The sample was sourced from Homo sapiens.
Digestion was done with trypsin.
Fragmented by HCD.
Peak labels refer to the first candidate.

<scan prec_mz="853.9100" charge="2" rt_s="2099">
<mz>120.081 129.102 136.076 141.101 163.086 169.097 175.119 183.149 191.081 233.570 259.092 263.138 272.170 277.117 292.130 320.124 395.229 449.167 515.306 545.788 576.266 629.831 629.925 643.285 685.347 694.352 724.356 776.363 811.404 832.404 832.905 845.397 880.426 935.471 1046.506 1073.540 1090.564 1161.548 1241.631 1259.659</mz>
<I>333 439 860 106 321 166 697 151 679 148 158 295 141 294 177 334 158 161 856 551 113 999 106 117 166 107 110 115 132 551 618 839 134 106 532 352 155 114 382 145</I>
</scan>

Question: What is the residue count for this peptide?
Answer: A total of 14 residues.

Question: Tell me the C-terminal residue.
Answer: That is arginine (R).

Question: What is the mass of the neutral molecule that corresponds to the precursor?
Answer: Take the m/z, subtract 1.00728, multiply what remains by 2, and you get 1705.805 Da.

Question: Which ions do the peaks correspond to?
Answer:
175.12 → y1 +R
272.17 → y2 +P
515.31 → y4 +SR
880.43 → y7 +SYD
1090.56 → y9 +PL
545.79 → y9++
629.83 → y11++ +PA
694.35 → y12++ +E
191.08 → b1 +[Carbamyl]-F
320.12 → b2 +E
449.17 → b3 +E
776.36 → y6-NH3
1073.54 → y9-NH3
1241.63 → y11-NH3
685.35 → y12-H2O++
163.09 → a1
292.13 → a2
845.40 → precursor-NH3++
141.10 → int(PA-CO)
169.10 → int(PA)
259.09 → int(EE)
576.27 → int(PLSYD)
120.08 → Imm-F
136.08 → Imm-Y

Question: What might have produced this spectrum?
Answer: [Carbamyl]-FEEPAPLSYDSRPR (99%)

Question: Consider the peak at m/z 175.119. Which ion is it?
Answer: Ion y1 is the peak at m/z 175.119: the last residue (R), charge 1+.